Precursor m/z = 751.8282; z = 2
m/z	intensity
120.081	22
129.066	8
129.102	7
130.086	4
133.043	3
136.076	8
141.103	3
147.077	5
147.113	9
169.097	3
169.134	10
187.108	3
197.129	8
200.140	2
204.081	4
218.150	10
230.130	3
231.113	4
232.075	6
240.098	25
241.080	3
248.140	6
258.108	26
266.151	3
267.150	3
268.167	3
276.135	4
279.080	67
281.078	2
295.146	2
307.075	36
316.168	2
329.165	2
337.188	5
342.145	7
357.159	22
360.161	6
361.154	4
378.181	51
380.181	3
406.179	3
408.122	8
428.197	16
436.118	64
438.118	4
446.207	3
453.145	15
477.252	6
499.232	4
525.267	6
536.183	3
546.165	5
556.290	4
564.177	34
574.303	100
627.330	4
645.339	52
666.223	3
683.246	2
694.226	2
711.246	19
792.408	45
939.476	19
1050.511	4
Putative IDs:
- C[Pyro-carbamidomethyl]YEQFFAPVC[Carbamidomethyl]AK	0.75
Precursor neutral mass: 1501.642 Da
Ion assignments:
- 120.081: imm F
- 129.102: y1-18
- 130.086: y1-17
- 133.043: imm C(cam)
- 136.076: imm Y
- 141.103: int. AP-28
- 147.113: y1
- 169.097: int. AP
- 169.134: int. PV-28
- 197.129: int. PV
- 200.140: y2-18
- 204.081: int. C[Carbamidomethyl]A-28
- 218.150: y2
- 232.075: int. C[Carbamidomethyl]A
- 240.098: int. EQ-18
- 248.140: int. QF-28
- 258.108: int. EQ
- 267.150: int. FF-28
- 268.167: int. APV
- 276.135: int. QF
- 279.080: a2
- 295.146: int. FF
- 307.075: b2
- 316.168: int. FAP
- 357.159: int. PVC[Carbamidomethyl]
- 361.154: y3-17
- 378.181: y3
- 408.122: a3
- 428.197: int. APVC[Carbamidomethyl]
- 436.118: b3
- 477.252: y4
- 536.183: a4
- 546.165: b4-18
- 564.177: b4
- 574.303: y5
- 645.339: y6
- 683.246: a5
- 694.226: b5-17
- 711.246: b5
- 792.408: y7
- 939.476: y8
- 1050.511: y9-17

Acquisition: Sample source (organism): Sus scrofa domesticus. Proteolysis was carried out with trypsin. Acquired on Q Exactive HF with HCD.